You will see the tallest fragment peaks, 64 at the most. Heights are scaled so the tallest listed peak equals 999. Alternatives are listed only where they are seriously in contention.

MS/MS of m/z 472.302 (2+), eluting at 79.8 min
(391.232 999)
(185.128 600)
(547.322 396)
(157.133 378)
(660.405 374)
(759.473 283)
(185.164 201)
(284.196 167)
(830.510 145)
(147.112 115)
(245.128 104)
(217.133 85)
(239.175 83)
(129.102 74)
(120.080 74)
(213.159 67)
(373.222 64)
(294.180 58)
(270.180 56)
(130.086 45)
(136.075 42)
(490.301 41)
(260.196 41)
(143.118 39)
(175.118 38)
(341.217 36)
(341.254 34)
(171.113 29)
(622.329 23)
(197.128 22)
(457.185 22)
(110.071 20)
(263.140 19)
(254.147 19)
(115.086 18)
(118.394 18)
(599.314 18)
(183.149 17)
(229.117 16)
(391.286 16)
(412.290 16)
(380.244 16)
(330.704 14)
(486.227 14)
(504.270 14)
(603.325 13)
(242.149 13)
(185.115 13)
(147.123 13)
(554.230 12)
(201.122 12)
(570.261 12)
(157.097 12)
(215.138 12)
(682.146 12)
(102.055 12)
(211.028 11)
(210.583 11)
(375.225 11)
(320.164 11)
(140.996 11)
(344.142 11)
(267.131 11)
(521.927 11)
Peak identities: 147.112: y1, 294.180: y2, 391.232: y3, 490.301: y4, 547.322: y5, 660.405: y6, 330.704: y6(2+), 759.473: y7, 380.244: y7(2+), 830.510: y8, 185.128: b2, 284.196: b3, 129.102: y1-H2O, 130.086: y1-NH3, 373.222: y3-H2O, 157.133: a2, 143.118: internal AV-CO, 157.097: internal GV, 171.113: internal AV, 185.164: internal VI-CO, 197.128: internal VP, 213.159: internal VI, 217.133: internal PF-CO, 245.128: internal PF, 254.147: internal GVP, 270.180: internal VIG, 341.217: internal AVIG, 120.080: immonium F
Leading candidate: LAVIGVPFK
Est. probability: 99%
Explained intensity: 87% | Bond coverage: 8 of 8 | Precursor neutral mass: 942.589 Da

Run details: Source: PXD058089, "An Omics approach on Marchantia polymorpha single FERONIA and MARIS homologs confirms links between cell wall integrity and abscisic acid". Sample source (organism): Marchantia polymorpha. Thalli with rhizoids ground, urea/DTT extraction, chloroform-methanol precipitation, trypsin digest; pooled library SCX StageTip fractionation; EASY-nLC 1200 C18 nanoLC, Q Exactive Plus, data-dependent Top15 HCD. The sample: run type: fraction series; material: thallus with rhizoids; pooled conditions: Tak-1, Tak-2, Mpfer-1, Mpmri-1; extract: strong cation exchange fractionation; fraction: SCX fraction 8. The proteins underwent trypsin digestion. Run on Q Exactive Plus, fragmented with HCD.